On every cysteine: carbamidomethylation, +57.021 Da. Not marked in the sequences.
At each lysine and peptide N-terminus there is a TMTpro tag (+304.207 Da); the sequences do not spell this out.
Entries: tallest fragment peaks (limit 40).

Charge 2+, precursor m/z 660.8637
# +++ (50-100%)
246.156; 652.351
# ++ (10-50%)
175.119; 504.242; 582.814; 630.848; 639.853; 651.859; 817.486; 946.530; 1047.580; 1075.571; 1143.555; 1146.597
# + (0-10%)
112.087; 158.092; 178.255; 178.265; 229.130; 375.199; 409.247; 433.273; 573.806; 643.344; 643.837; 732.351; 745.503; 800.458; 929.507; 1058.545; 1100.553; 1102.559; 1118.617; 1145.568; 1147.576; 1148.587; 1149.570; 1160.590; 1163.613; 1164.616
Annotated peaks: 175.119 is y1, 246.156 is y2, 375.199 is y3, 504.242 is y4, 732.351 is y6, 433.273 is b1, 817.486 is b4, 409.247 is b4(2+), 946.530 is b5, 1075.571 is b6, 573.806 is b7(2+), 158.092 is y1-17, 229.130 is y2-17, 800.458 is b4-17, 929.507 is b5-17, 1058.545 is b6-17, 1047.580 is a6, 651.859 is p-18(2+), 652.351 is p-17(2+), 112.087 is imm R-17
Putative peptide: QRLDEEAR
Certainty: confident
Elemental formula: C48[13C]7H94N16[15N]2O19
Calculated mass: 1319.7118 Da
Matched intensity: 71%
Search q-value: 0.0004
From protein: Neurofilament heavy polypeptide (Nefh, P19246)
Taxon: Mus musculus

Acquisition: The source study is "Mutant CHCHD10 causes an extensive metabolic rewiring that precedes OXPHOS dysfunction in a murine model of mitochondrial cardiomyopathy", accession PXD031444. Sampled organism(s): Mus musculus. Recorded for this sample: material: heart. Protease: trypsin. MS2 spectra: HCD, acquired on Orbitrap Fusion Lumos.